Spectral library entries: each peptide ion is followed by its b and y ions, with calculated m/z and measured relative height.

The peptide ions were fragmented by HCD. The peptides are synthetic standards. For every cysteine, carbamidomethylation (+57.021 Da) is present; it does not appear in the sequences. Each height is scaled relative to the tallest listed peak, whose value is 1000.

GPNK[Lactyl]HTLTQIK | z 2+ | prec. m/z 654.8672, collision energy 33
  147.11	644 (y1)
  155.08	177 (b2)
  260.20	512 (y2)
  269.12	199 (b3)
  388.26	123 (y3)
  410.72	55 (b7(2+))
  420.75	48 (y7(2+))
  461.24	82 (b8(2+))
  469.24	411 (b4)
  489.30	342 (y4)
  520.81	203 (y8(2+))
  525.27	219 (b9(2+))
  577.83	53 (y9(2+))
  581.81	43 (b10(2+))
  602.39	238 (y5)
  606.30	401 (b5)
  626.36	226 (y10(2+))
  703.43	669 (y6)
  707.35	193 (b6)
  820.43	279 (b7)
  840.49	1000 (y7)
  921.48	223 (b8)
  1040.61	306 (y8)
  1049.54	458 (b9)
  1154.65	256 (y9)
  1162.62	229 (b10)

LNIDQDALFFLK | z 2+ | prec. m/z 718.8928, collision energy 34
  147.11	235 (y1)
  228.13	1000 (b2)
  260.20	173 (y2)
  341.22	52 (b3)
  407.27	290 (y3)
  554.33	243 (y4)
  667.42	111 (y5)
  738.45	122 (y6)
  853.48	136 (y7)
  981.54	151 (y8)
  1096.57	396 (y9)
  1209.65	180 (y10)

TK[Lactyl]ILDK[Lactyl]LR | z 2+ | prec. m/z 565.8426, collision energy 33
  175.12	105 (y1)
  288.20	38 (y2)
  302.17	430 (b2)
  302.18	430 (y4(2+))
  322.19	4 (b5(2+))
  415.26	103 (b3)
  415.26	103 (y6(2+))
  422.24	12 (b6(2+))
  488.32	158 (y3)
  515.32	27 (y7(2+))
  528.34	6 (b4)
  603.35	208 (y4)
  643.37	4 (b5)
  716.43	618 (y5)
  829.51	1000 (y6)
  843.48	69 (b6)
  1029.63	43 (y7)

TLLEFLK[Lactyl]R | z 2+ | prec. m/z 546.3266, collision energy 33
  175.12	124 (y1)
  215.14	514 (b2)
  318.20	11 (y4(2+))
  328.22	42 (b3)
  375.24	89 (y2)
  382.72	4 (y5(2+))
  439.26	12 (y6(2+))
  457.27	14 (b4)
  488.32	120 (y3)
  635.39	490 (y4)
  764.43	642 (y5)
  877.51	1000 (y6)
  990.60	23 (y7)

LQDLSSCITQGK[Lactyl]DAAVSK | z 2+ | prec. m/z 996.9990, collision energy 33
  147.11	201 (y1)
  234.14	348 (y2)
  242.15	347 (b2)
  333.21	202 (y3)
  357.18	1000 (b3)
  404.25	158 (y4)
  470.26	105 (b4)
  475.29	221 (y5)
  557.29	59 (b5)
  590.31	230 (y6)
  790.43	67 (y7)
  847.45	456 (y8)
  975.51	140 (y9)
  1076.56	570 (y10)
  1189.64	216 (y11)

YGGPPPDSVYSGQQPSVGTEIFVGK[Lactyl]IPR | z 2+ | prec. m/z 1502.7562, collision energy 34
  175.12	316 (y1)
  221.09	78 (b2)
  272.17	767 (y2)
  278.11	240 (b3)
  375.17	203 (b4)
  385.26	257 (y3)
  472.22	177 (b5)
  585.37	129 (y4)
  642.39	717 (y5)
  684.30	110 (b7)
  741.46	143 (y6)
  771.33	67 (b8)
  870.40	222 (b9)
  888.53	357 (y7)
  1001.61	186 (y8)
  1033.46	107 (b10)
  1120.49	61 (b11)
  1130.66	110 (y9)
  1231.70	105 (y10)
  1288.73	581 (y11)
  1474.83	94 (y13)
  1571.88	1000 (y14)
  1699.94	118 (y15)
  1885.02	126 (y17)
  1972.05	111 (y18)